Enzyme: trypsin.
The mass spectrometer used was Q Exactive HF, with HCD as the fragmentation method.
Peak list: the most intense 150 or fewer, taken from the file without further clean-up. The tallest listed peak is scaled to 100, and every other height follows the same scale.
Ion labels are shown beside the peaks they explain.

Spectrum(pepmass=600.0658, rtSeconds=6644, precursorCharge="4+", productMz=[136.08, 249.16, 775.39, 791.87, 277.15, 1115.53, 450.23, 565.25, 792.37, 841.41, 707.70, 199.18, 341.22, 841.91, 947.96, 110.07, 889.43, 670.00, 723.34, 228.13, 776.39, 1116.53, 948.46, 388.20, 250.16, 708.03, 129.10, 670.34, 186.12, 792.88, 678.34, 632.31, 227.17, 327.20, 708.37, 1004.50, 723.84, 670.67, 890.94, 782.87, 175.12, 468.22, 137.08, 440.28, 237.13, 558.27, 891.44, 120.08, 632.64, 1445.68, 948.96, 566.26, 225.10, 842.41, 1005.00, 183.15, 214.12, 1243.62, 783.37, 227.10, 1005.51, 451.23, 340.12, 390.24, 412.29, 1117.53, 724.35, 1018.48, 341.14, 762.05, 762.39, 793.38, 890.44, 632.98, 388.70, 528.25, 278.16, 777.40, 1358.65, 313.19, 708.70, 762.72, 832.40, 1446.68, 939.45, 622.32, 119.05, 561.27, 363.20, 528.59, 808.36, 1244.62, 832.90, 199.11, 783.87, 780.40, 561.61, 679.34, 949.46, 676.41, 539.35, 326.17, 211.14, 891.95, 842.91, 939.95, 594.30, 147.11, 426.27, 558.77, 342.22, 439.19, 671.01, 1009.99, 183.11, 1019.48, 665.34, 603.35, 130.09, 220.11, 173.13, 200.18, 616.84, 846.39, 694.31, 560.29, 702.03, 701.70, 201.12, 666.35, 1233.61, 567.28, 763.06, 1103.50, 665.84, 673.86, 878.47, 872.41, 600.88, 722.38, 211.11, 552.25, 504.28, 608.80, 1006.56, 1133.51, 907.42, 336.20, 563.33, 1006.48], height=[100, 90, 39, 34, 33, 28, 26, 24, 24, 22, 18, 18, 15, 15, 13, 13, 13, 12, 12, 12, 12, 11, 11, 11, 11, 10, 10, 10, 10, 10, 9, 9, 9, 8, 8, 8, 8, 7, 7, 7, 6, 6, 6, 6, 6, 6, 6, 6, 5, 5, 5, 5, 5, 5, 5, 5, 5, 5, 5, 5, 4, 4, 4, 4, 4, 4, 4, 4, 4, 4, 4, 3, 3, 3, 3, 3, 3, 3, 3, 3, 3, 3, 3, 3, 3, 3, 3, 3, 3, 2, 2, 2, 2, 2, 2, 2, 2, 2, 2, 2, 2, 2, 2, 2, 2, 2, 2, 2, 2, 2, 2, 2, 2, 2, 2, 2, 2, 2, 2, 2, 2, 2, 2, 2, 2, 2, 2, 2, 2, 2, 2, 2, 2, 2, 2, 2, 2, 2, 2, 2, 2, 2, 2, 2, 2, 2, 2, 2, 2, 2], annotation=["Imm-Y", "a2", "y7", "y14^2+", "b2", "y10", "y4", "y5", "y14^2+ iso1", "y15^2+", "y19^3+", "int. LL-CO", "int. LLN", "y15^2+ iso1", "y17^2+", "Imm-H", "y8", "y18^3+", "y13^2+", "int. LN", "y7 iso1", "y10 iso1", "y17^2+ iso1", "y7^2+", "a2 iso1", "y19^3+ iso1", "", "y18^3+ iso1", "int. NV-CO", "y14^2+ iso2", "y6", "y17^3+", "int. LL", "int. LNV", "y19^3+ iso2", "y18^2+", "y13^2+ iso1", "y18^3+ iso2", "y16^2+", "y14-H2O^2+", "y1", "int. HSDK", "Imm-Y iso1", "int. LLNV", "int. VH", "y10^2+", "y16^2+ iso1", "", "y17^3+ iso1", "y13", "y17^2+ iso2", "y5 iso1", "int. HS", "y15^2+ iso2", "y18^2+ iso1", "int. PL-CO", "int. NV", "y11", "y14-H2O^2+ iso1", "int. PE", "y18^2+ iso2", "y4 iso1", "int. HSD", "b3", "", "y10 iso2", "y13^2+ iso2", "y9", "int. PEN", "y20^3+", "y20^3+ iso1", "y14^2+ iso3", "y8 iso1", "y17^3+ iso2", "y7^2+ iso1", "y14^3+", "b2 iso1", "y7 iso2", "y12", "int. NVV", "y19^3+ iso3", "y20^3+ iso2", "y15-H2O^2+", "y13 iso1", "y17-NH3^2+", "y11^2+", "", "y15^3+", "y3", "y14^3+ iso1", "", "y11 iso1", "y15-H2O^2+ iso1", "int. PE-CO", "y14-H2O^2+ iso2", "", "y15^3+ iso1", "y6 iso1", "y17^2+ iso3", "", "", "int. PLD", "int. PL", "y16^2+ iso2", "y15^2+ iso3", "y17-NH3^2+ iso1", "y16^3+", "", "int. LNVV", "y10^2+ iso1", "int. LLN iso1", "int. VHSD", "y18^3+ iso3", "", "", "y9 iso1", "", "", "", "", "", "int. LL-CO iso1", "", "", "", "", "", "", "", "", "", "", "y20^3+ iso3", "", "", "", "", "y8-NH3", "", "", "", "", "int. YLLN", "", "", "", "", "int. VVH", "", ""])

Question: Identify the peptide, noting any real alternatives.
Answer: LYLLNVVHSDKPENPLDSSTR (prob. 0.99)